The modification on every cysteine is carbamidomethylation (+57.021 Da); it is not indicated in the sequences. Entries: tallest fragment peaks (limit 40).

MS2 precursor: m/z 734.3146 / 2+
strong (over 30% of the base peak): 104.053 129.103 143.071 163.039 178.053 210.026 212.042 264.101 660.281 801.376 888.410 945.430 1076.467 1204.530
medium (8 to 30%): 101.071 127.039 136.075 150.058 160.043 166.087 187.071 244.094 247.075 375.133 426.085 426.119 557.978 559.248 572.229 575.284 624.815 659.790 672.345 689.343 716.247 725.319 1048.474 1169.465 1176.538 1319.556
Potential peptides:
1) GEESRLESGMQNM, 99%
Modifications: none
Cleavages seen: 8 of 12
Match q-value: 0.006
Protein: Keratin, type II cytoskeletal 8 (KRT8, P05787)
Order taken from the database: G1-E2, E3-R5, L6-E7
Peak assignments:
101.07	Q immonium
104.05	M immonium
150.06	y1
187.07	b2
247.08	y2-NH3
264.10	y2
375.13	y3-NH3
559.25	b5
659.79	b12++
725.32	prec-H2O++
801.38	b7
888.41	b8
945.43	b9
1048.47	a10
1076.47	b10
1176.54	a11
1204.53	b11

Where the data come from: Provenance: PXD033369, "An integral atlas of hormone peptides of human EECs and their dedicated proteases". The specimen is from Homo sapiens. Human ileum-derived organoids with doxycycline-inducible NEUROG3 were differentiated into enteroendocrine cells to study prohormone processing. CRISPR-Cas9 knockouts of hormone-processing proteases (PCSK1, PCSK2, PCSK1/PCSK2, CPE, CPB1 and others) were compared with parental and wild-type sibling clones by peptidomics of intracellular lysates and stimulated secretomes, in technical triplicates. The sample: genotype: CPE knockout. Sample preparation did not include digestion with a protease. Note that the instrument was Orbitrap Exploris 480.